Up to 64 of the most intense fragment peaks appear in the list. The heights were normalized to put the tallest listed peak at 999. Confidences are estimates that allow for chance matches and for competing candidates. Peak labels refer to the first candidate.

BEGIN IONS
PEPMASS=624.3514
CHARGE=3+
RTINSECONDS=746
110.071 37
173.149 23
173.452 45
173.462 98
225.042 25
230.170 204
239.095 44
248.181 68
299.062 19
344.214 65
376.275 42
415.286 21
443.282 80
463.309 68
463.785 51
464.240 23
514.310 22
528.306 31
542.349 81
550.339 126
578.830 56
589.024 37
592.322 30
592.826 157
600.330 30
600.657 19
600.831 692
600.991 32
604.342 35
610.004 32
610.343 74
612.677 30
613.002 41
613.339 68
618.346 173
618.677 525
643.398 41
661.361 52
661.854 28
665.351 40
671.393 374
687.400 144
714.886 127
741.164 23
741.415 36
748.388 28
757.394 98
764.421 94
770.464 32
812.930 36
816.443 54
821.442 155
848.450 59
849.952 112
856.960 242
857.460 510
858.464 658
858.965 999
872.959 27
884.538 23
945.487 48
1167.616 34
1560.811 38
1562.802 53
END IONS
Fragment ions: 110.071 H immonium, 230.170 cleaved tag, 344.214 b1, 376.275 y1, 415.286 a2, 443.282 b2, 463.309 y2, 463.785 b6^2, 464.240 y6-H2O^2, 528.306 b7^2, 542.349 b3, 550.339 y3, 592.322 y8-NH3^2, 592.826 b8^2, 600.831 y8^2, 618.346 prec-H2O^3, 618.677 prec-NH3^3, 643.398 a4, 661.361 b9^2, 665.351 y9^2, 671.393 b4, 687.400 y4, 714.886 y10^2, 748.388 b11^2, 764.421 y11^2, 770.464 b5, 816.443 y5, 945.487 y6, 1167.616 b8-NH3
Sequence: (tmt)-NVVEVREEHSSK(tmt)
Certainty: 99%
Modified residues: a TMT 6/10/11-plex tag on the N-terminus and a TMT 6/10/11-plex tag on K12
Molecular formula: C74[13C]8H137N21[15N]2O26
Calculated mass: 1870.0314 Da
Mass error: +0.5 ppm
Share of listed intensity explained: 47%
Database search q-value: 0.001
Species: Homo sapiens
Precursor neutral mass: 1870.032 Da
Specificity: one end was not made by the enzyme
Order taken from the database: none

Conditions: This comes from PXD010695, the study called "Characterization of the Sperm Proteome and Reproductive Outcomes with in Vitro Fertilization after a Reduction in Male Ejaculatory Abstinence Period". Source species: Homo sapiens. Recorded for this sample: material: sperm from semen; clinical group: normal. The protein sample was treated with trypsin for digestion. Acquired on Orbitrap Fusion with HCD.